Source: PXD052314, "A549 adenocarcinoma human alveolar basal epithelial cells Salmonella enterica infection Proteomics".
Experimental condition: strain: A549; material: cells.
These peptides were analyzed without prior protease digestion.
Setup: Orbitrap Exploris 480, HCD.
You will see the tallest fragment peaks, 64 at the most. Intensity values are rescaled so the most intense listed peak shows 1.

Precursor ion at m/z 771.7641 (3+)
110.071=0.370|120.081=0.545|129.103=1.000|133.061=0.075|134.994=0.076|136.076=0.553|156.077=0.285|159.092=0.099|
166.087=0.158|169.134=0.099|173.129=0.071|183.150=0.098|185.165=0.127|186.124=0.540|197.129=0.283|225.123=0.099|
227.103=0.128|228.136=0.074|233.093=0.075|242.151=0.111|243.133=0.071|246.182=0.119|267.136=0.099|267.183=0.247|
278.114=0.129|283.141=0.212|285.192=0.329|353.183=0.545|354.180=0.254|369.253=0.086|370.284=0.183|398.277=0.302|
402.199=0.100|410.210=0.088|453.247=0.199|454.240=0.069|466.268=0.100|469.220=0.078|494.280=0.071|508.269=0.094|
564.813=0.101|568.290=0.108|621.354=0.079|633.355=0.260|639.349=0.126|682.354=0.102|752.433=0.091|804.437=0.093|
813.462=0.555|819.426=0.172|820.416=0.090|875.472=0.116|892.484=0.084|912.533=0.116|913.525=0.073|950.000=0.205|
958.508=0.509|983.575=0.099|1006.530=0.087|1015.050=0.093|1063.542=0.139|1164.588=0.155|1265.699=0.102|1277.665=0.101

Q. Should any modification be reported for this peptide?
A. Negative.

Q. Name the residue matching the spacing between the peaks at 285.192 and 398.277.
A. A gap of 113.085 fits leucine or isoleucine (L/I), residue mass 113.084.

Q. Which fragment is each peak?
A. 133.061 is y1; 402.199 is y4; 804.437 is y7; 875.472 is y8; 1063.542 is y10; 1164.588 is y11; 1277.665 is y12; 958.508 is y18(2+); 1015.050 is y19(2+); 186.124 is b2; 285.192 is b3; 398.277 is b4; 950.000 is y18-NH3(2+); 267.183 is b3-H2O; 370.284 is a4; 639.349 is int. PELNGK; 120.081 is F immonium

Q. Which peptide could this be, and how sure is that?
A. {"GKVIPELNGKLTGMAFRVPTAN": "very strong"}

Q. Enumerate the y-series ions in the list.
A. y1, y4, y7, y8, y10, y11, y12, y18 and y19.

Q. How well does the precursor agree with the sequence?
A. The error is +1.3 ppm relative to the theoretical m/z of 771.7631.